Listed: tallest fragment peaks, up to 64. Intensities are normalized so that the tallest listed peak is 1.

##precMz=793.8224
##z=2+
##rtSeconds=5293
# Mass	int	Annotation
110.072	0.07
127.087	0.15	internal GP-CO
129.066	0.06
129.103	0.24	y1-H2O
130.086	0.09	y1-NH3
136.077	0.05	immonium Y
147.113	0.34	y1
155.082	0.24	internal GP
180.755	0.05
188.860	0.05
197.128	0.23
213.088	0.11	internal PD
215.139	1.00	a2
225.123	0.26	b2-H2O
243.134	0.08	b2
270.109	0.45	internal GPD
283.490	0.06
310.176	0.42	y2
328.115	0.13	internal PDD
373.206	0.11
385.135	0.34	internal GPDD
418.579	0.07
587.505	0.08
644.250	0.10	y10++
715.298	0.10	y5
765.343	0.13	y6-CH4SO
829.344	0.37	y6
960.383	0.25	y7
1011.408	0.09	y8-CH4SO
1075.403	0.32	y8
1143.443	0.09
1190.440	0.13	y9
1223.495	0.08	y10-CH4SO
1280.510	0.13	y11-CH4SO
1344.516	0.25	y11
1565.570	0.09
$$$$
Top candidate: EIGPDDMNM[Oxidation]EEYK
P(correct): 99%
Modifications: oxidation on M9
Formula: C65H99N15O27S2
Calculated monoisotopic mass: 1585.6276 Da
Explained intensity: 86%
From protein: Ubiquitin carboxyl-terminal hydrolase 28 (USP28, Q96RU2)
Protein positions: 874-886
Stretches of unproven order: E1-I2, M9-E11

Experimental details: The sample is from Homo sapiens. Recorded for this sample: strain: HEK293T; material: cells; method: Q Exactive, data-dependent MS/MS. Peptides were produced with trypsin as the protease. These are HCD spectra.